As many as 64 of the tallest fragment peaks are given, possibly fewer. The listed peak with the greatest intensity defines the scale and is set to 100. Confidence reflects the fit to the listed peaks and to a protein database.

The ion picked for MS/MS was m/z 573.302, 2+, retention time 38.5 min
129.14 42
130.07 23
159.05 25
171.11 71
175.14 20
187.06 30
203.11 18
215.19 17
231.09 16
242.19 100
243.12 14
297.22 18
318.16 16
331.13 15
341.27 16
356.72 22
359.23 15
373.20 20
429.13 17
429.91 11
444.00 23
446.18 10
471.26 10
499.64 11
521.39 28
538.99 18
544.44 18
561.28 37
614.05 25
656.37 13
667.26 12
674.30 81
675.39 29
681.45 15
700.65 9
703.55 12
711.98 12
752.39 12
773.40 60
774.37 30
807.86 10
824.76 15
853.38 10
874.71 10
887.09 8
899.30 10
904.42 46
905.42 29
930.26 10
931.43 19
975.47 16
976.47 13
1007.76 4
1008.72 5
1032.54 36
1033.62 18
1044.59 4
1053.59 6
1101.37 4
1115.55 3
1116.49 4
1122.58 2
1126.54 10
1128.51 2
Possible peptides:
1. LGAMVLDQNGK: 99%
Modifications: none | Intensity explained: 53% | Cleavages seen: 8 of 10 | Source protein: Membrane-associated guanylate kinase, WW and PDZ domain-containing protein 3 (Magi3, Q9EQJ9) | Residues: 536-546 | Precursor neutral mass: 1144.589 Da | Order taken from the database: N9-K11
Fragment matches:
129.14 42 y1-H2O
130.07 23 ?
159.05 25 ?
171.11 71 b2
175.14 20 ?
187.06 30 y2-NH3
203.11 18 ?
215.19 17 ?
231.09 16 ?
242.19 100 b3
243.12 14 ?
297.22 18 ?
318.16 16 y3
331.13 15 ?
341.27 16 ?
356.72 22 ?
359.23 15 ?
373.20 20 b4
429.13 17 ?
429.91 11 ?
444.00 23 ?
446.18 10 y4
471.26 10 ?
499.64 11 ?
521.39 28 ?
538.99 18 ?
544.44 18 ?
561.28 37 y5
614.05 25 ?
656.37 13 y6-H2O
667.26 12 ?
674.30 81 y6
675.39 29 y6+i
681.45 15 ?
700.65 9 ?
703.55 12 ?
711.98 12 ?
752.39 12 ?
773.40 60 y7
774.37 30 y7+i
807.86 10 ?
824.76 15 ?
853.38 10 ?
874.71 10 ?
887.09 8 ?
899.30 10 ?
904.42 46 y8
905.42 29 y8+i
930.26 10 ?
931.43 19 ?
975.47 16 y9
976.47 13 ?
1007.76 4 ?
1008.72 5 ?
1032.54 36 y10
1033.62 18 y10+i
1044.59 4 ?
1053.59 6 ?
1101.37 4 ?
1115.55 3 ?
1116.49 4 ?
1122.58 2 ?
1126.54 10 ?
1128.51 2 ?

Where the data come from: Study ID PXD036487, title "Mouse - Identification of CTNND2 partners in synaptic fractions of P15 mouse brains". Sample from Mus musculus. Conditions of this sample: strain: Swiss; material: brain synaptic membrane fraction; time: postnatal day 15. Proteolysis: trypsin. Acquisition: HCD on Orbitrap Fusion. Fragment masses are of low resolution, good to about 0.5 m/z.